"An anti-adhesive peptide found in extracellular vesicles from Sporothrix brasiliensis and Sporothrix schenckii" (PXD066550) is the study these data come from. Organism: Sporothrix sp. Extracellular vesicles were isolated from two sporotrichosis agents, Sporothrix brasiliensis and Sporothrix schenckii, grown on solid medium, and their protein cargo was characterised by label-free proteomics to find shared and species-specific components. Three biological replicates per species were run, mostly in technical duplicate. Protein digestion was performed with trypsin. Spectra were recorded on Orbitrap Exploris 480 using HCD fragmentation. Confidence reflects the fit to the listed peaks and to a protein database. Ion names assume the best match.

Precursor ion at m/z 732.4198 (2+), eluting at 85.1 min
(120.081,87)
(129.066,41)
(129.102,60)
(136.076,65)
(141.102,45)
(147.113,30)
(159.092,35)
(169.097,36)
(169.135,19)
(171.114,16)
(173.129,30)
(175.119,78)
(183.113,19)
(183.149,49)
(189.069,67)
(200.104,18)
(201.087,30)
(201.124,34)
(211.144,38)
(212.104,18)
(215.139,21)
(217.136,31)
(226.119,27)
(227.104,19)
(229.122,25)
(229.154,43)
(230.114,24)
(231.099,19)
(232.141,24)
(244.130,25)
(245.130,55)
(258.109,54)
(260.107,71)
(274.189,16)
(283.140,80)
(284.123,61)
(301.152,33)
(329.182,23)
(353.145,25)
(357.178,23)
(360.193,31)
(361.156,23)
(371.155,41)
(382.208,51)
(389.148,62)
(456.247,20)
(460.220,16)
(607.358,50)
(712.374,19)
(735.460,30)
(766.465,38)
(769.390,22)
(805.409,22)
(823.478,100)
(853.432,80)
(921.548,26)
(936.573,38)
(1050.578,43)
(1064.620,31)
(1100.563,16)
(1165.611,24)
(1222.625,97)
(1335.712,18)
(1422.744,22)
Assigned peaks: y(1) (175.12); y(2) (232.14); y(8) (766.47); y(9) (823.48); y(10) (936.57); y(11) (1064.62); b(2) (200.10); b(3) (301.15); b(3)-18 (283.14); b(4)-18 (382.21); AGP internal (226.12); TVQ internal (329.18)
ID: [+43.0058]-GVTVQLGPVAGPLGR
Estimated confidence: more likely than not, 80%
Precursor neutral mass: 1462.825 Da